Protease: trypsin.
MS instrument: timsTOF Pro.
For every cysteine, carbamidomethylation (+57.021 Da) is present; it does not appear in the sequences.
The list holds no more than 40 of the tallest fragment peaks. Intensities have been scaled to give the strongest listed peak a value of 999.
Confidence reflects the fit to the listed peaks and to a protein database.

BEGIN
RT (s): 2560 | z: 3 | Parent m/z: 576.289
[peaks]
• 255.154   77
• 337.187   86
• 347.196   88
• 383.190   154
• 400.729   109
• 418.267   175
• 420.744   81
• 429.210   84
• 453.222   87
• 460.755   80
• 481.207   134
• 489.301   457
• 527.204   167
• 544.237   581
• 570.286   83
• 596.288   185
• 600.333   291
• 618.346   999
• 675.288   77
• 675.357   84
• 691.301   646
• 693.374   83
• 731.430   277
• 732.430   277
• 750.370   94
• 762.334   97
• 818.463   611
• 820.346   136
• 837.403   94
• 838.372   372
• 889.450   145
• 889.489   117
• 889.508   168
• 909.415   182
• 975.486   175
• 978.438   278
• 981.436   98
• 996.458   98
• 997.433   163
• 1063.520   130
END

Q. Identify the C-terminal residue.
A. K = lysine.

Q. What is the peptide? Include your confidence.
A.
1) KADNDFFASLEASIAK 0.99

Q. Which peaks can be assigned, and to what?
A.
- y8-H2O++, 400.729
- y4, 418.267
- b4, 429.210
- internal DFFA, 481.207
- y5, 489.301
- b5-NH3, 527.204
- b5, 544.237
- parent-H2O+++, 570.286
- y6-H2O, 600.333
- y6, 618.346
- b6, 691.301
- y7, 731.430
- y8, 818.463
- b7, 838.372
- y9, 889.508
- b8, 909.415
- b9-H2O, 978.438
- b9, 996.458

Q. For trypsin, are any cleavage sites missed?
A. It contains 1, located after K1.

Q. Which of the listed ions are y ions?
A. y4, y5, y6, y7, y8 and y9.